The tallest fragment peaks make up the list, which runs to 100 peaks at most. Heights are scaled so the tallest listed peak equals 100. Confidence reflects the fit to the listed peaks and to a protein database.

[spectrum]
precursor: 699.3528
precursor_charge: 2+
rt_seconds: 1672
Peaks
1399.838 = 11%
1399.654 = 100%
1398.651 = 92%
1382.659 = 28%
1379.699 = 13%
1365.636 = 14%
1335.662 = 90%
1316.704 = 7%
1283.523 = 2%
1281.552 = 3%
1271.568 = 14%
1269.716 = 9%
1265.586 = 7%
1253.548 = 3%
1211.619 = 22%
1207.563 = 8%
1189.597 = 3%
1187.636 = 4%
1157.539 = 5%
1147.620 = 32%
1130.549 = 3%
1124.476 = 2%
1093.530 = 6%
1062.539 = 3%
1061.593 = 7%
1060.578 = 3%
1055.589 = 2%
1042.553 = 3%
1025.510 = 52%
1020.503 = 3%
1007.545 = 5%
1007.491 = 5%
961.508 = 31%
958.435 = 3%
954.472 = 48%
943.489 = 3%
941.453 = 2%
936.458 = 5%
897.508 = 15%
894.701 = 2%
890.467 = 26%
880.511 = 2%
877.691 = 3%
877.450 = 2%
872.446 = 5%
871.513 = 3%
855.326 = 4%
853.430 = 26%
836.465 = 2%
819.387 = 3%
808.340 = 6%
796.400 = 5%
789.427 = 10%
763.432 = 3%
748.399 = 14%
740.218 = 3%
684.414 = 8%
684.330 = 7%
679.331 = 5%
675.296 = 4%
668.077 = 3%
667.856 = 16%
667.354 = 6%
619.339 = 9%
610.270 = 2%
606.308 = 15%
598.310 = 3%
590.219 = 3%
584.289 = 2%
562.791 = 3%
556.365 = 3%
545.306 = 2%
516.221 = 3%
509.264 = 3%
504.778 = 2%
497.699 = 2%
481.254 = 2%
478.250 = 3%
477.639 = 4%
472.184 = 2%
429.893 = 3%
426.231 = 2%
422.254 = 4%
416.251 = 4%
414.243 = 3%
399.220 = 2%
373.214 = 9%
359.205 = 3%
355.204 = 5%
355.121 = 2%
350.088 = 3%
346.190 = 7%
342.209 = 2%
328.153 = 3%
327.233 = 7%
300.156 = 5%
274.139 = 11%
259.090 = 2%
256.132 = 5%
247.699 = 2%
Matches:
* SVSVATGLNM(+15.99)M(+15.99)KK (confidence 99%)
Modified residues: oxidation on M10 and oxidation on M11
Chemical formula: C57H104N16O20S2
Error: -10.3 ppm
Cleavages seen: 6 of 12
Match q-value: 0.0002
Protein: BAR/IMD domain-containing adapter protein 2-like 1 (BAIAP2L1, Q9UHR4)
Residues: 329-341
Neutral mass: 1396.691 Da
Order not shown by the fragments: S1-V2, L8-K13
Peak labels: 256.132 is b3-18, 274.139 is b3, 426.231 is b5-18, 562.791 is y10^2, 606.308 is y11^2, 789.427 is y7-64, 796.400 is y6, 853.430 is y7, 936.458 is y8-18, 954.472 is y8, 961.508 is y9-64, 1007.491 is y9-18, 1025.510 is y9, 1060.578 is y10-64, 1211.619 is y11

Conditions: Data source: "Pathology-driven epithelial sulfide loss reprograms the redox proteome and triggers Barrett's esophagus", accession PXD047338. Material from Homo sapiens was analysed. Recorded for this sample: material: esophageal biopsy. Digestion: trypsin. Spectra were acquired on timsTOF Pro 2.